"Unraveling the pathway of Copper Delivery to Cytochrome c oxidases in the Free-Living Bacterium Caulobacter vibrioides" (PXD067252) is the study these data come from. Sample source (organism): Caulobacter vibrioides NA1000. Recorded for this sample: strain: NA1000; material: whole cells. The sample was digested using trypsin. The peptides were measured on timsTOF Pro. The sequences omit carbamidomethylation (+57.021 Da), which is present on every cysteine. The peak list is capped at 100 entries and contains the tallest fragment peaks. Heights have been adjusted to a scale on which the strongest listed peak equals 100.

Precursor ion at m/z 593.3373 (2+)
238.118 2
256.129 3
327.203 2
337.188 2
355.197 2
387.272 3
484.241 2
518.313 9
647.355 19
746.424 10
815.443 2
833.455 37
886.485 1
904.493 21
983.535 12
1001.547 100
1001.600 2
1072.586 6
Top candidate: LAPASVEMVLR (high)
Formula: C52H92N14O15S; Calculated monoisotopic mass: 1184.6587 Da; Bonds covered: 8 of 10; Source protein: Uncharacterized protein (CCNA_02395, A0A0H3C9P1); Location: 5-15; Organism: Caulobacter vibrioides
Fragment assignments: y9 1001.547; y7 833.455; y8 904.493; y5 647.355; y9-H2O 983.535; y6 746.424; y4 518.313; y10 1072.586; internal PAS 256.129; y3 387.272; internal PASVE 484.241; internal PASV 355.197; y7-H2O 815.443; internal PAS-H2O 238.118; y8-H2O 886.485